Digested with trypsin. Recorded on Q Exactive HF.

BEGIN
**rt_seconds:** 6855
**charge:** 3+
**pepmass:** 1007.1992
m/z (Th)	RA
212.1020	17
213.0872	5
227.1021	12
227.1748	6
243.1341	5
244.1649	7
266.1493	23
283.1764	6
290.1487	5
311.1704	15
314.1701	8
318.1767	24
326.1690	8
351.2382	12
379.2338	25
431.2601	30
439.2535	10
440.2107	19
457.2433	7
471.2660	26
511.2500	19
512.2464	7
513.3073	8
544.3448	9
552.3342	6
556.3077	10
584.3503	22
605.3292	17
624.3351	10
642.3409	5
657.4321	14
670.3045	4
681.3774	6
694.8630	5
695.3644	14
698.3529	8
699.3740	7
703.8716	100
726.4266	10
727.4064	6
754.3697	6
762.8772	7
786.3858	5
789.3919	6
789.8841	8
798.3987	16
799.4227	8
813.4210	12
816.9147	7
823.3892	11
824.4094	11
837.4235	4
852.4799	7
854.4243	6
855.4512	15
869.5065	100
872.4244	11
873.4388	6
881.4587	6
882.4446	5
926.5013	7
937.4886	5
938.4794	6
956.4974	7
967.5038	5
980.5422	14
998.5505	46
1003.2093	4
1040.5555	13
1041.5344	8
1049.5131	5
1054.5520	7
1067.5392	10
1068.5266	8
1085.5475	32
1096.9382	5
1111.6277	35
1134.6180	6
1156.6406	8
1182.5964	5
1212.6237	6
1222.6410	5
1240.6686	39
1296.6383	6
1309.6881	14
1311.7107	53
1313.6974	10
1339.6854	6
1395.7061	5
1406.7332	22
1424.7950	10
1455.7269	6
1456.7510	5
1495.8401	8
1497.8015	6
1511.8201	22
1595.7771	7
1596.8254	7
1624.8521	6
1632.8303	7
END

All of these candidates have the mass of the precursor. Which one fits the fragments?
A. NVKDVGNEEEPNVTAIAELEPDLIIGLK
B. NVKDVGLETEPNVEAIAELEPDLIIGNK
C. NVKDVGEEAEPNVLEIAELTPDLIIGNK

Choice B (NVKDVGLETEPNVEAIAELEPDLIIGNK).

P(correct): 0.99
Peak annotations:
212.1020 int(PN)
213.0872 int(PD)
227.1021 int(EP)
227.1748 int(LI)
243.1341 int(LE)
311.1704 int(PNV)
314.1701 int(EAI)
318.1767 y3
326.1690 int(PDL)
431.2601 y4
439.2535 int(PDLI)
440.2107 b4-NH3
457.2433 b4
511.2500 int(PNVEA)
544.3448 y5
552.3342 int(PDLII)
556.3077 b5
624.3351 int(PNVEAI)
657.4321 y6
698.3529 b13++
754.3697 b14-NH3++
762.8772 b14++
789.3919 b15-H2O++
789.8841 b15-NH3++
798.3987 b15++
852.4799 y8-NH3
855.4512 b8
869.5065 y8
881.4587 b17-H2O++
938.4794 b9-H2O
956.4974 b9
980.5422 y9-H2O
998.5505 y9
1067.5392 b10-H2O
1068.5266 b10-NH3
1085.5475 b10
1111.6277 y10
1182.5964 b11
1240.6686 y11
1296.6383 b12
1311.7107 y12
1339.6854 y25++
1395.7061 b13
1424.7950 y13
1495.8401 y14
1595.7771 b15
1624.8521 y15